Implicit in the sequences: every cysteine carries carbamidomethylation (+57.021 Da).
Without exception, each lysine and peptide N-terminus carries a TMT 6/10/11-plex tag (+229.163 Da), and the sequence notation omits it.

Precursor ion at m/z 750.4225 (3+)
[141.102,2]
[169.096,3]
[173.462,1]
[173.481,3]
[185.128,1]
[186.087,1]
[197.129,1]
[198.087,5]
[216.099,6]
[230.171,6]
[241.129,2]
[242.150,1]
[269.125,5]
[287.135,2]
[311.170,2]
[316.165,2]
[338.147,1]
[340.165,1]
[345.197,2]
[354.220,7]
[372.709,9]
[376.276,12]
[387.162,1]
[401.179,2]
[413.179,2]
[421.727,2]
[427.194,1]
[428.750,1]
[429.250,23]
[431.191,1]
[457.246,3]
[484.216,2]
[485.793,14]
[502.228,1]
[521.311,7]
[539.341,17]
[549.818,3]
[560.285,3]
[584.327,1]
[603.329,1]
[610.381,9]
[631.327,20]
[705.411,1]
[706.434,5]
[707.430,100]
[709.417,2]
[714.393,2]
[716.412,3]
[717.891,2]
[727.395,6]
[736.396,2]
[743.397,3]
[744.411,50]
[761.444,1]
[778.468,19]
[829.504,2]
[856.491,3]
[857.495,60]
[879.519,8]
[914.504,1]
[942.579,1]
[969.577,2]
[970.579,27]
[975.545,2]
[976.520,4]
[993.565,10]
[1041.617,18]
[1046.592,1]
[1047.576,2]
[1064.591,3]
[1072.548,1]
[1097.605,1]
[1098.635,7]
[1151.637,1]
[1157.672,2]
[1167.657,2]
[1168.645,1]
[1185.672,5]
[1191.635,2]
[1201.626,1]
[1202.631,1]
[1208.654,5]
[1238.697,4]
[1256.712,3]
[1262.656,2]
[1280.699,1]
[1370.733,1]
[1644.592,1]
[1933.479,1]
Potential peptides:
- DTNALLLAGSANTAPAYK, near certain
Modified residues: only the fixed ones; Molecular formula: C94[13C]8H167N23[15N]2O31; Monoisotopic mass: 2248.2469 Da; Precursor error: -0.5 ppm; Explained intensity: 79%; Backbone bonds with an ion: 16 of 17; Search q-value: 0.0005; Precursor neutral mass: 2248.246 Da; Order taken from the database: T2-N3
Peak assignments: 141.10 (internal AP-CO), 169.10 (internal AP), 185.13 (internal AL), 186.09 (internal NA), 198.09 (internal TN-H2O), 216.10 (internal TN), 230.17 (cleaved tag), 242.15 (internal LAG), 269.13 (internal TNA-H2O), 287.14 (internal TNA), 345.20 (b1), 354.22 (y4^2+), 376.28 (y1), 539.34 (y2), 560.29 (b3), 603.33 (a4), 610.38 (y3), 631.33 (b4), 707.43 (y4), 716.41 (a5), 727.40 (b5-NH3), 744.41 (b5), 761.44 (y5-NH3), 778.47 (y5), 829.50 (a6), 857.50 (b6), 879.52 (y6), 942.58 (a7), 970.58 (b7), 975.55 (y7-H2O), 976.52 (y7-NH3), 993.57 (y7), 1041.62 (b8), 1046.59 (y8-H2O), 1047.58 (y8-NH3), 1064.59 (y8), 1098.64 (b9), 1151.64 (y9), 1157.67 (a10), 1167.66 (b10-H2O), 1168.65 (b10-NH3), 1185.67 (b10), 1191.64 (y10-NH3), 1208.65 (y10), 1238.70 (b11-H2O), 1256.71 (b11), 1262.66 (y11-NH3), 1370.73 (b12)

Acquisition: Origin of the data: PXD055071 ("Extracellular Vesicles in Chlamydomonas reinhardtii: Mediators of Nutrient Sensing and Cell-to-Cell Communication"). Sampled organism(s): Chlamydomonas reinhardtii. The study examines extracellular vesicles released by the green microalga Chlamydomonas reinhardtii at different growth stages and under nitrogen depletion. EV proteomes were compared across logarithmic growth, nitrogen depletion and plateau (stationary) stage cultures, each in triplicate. Sample conditions: material: extracellular vesicles from culture medium. Proteins were subjected to digestion with trypsin. How were the spectra acquired? On Orbitrap Fusion, using HCD.